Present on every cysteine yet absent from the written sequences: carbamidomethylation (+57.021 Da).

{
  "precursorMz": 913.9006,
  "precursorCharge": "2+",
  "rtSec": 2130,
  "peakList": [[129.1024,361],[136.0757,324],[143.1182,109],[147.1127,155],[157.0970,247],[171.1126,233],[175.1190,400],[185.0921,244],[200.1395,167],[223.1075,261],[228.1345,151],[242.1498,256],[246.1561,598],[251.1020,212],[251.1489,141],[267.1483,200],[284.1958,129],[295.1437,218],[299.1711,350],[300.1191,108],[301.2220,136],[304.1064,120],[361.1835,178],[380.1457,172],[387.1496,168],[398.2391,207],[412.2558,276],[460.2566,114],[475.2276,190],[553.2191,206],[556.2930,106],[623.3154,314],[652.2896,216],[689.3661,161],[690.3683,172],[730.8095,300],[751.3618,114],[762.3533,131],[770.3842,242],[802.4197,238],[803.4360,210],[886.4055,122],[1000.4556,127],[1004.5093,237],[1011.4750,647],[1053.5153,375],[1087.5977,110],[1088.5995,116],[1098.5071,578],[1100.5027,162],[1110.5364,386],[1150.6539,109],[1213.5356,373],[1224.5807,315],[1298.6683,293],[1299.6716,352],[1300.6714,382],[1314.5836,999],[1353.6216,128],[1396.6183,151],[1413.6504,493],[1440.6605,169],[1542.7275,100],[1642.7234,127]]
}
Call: SPSDSENGPWFYVDAR
Probability correct: 98%
Modified residues: none | Theoretical neutral mass: 1825.7907 Da | Precursor mass error: -2.2 ppm | Share of listed intensity explained: 28% | Backbone bonds with an ion: 12 of 15 | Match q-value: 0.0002 | Precursor neutral mass: 1825.787 Da
Peak identities: 136.0757 (immonium Y) | 157.0970 (a(2)) | 175.1190 (y(1)) | 185.0921 (b(2)) | 246.1561 (y(2)) | 300.1191 (PSD internal) | 361.1835 (y(3)) | 387.1496 (b(4)) | 460.2566 (y(4)) | 623.3154 (y(5)) | 770.3842 (y(6)) | 1053.5153 (y(8)) | 1110.5364 (y(9)) | 1224.5807 (y(10)) | 1353.6216 (y(11)) | 1440.6605 (y(12)) | 1642.7234 (y(14))

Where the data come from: The sample was prepared from Pocillopora acuta. Sample details: material: whole larvae (pool of 10); time: stage 4 settler. Cleaved with trypsin. Run on Q Exactive HF, fragmented with HCD.